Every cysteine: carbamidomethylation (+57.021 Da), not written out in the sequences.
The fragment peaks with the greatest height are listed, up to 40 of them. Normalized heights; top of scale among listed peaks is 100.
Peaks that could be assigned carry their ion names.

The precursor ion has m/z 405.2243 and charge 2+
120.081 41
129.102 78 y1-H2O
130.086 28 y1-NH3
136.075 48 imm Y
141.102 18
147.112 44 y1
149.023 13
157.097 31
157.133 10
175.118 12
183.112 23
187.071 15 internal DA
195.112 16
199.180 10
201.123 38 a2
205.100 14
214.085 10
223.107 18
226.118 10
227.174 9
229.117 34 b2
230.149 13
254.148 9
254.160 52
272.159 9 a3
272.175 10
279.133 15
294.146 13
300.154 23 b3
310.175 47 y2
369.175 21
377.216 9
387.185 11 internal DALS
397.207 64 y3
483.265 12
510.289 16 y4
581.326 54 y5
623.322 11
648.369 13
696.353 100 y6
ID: IDALSYK
Match confidence: secure, 99%
Chemical formula: C37H60N8O12; Calculated mass: 808.4331 Da; Precursor mass error: +1.2 ppm; Backbone bonds with an ion: 6 of 6; From protein: Actin cytoskeleton-regulatory complex protein PAN1 (PAN1, P32521); Residues: 713-719; Organism: Saccharomyces cerevisiae; Neutral mass: 808.434 Da

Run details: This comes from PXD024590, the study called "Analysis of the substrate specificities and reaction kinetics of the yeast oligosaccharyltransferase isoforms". Biological source: Saccharomyces cerevisiae. The sample: strain: BY4742 derivative; material: purified oligosaccharyltransferase complex; genotype: OST3 complex only (ost6 deletion, OST3 overexpression, OST4-1D4 tag); extract: tryptic peptides, EndoH deglycosylated. Enzyme used for proteolysis: trypsin. Fragment spectra were generated by HCD and measured on Q Exactive.